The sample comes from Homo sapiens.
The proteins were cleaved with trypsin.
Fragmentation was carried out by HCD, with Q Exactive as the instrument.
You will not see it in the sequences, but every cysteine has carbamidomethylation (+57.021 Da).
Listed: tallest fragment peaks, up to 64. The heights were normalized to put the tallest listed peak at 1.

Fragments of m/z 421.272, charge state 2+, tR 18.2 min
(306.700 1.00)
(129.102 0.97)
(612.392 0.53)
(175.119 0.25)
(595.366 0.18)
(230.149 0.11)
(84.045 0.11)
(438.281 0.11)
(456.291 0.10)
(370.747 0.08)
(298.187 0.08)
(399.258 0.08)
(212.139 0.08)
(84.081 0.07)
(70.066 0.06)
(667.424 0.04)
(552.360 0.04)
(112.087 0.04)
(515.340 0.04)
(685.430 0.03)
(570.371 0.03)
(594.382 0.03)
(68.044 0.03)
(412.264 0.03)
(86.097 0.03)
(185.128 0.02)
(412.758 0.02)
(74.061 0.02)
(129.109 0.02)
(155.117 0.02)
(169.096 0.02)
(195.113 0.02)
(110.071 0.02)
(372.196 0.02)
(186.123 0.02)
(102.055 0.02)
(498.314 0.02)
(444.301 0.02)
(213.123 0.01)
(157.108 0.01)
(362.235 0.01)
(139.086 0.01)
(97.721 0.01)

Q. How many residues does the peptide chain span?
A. 7 amino acid residues.

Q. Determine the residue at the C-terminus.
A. Arginine [R].

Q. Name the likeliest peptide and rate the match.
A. TKPAIRR, very strong, 99%

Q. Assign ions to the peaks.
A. 175.12 = y1, 444.30 = y3, 515.34 = y4, 612.39 = y5, 306.70 = y5++, 370.75 = y6++, 230.15 = b2, 667.42 = b6, 157.11 = y1-H2O, 498.31 = y4-NH3, 595.37 = y5-NH3, 298.19 = y5-NH3++, 362.24 = y6-NH3++, 212.14 = b2-H2O, 213.12 = b2-NH3, 74.06 = a1, 412.26 = precursor-H2O++, 412.76 = precursor-NH3++, 169.10 = internal PA, 185.13 = internal AI, 438.28 = internal PAIR, 70.07 = imm. P, 84.08 = imm. K-NH3, 86.10 = imm. L/I, 112.09 = imm. R-NH3

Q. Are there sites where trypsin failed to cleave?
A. Uncut after R6; total 1.